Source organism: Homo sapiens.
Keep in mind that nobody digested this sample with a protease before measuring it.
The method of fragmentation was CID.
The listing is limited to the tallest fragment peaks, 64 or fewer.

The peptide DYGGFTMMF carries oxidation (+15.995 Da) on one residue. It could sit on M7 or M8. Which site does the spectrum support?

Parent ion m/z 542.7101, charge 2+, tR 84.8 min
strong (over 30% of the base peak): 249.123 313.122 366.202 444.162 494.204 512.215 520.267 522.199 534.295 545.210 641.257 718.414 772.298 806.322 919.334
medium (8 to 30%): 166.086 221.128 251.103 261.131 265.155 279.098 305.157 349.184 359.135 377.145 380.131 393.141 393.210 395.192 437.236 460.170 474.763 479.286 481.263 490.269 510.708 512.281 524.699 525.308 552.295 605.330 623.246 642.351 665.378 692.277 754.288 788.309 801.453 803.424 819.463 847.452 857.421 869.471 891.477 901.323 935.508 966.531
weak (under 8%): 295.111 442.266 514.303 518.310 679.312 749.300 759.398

With the modification at M8, the peptide reads DYGGFTMM[Oxidation]F. The modification must be on M8, not on M7, to fit y2 at 313.122 and b7 at 772.298.

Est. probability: 99%
Explained peaks:
b8 919.334
y2 313.122
b7 772.298
y3 444.162
b6 641.257
y7 806.322
y2-CH4SO 249.123
b5-H2O 522.199
y4 545.210
a2 251.103
b8-H2O 901.323
b4 393.141
y1 166.086
y7-H2O 788.309
b7-H2O 754.288
b2 279.098
internal TMM[Oxidation] 380.131
y5 692.277
b6-H2O 623.246
parent-CH4SO(2+) 510.708
y6 749.300
y2-H2O 295.111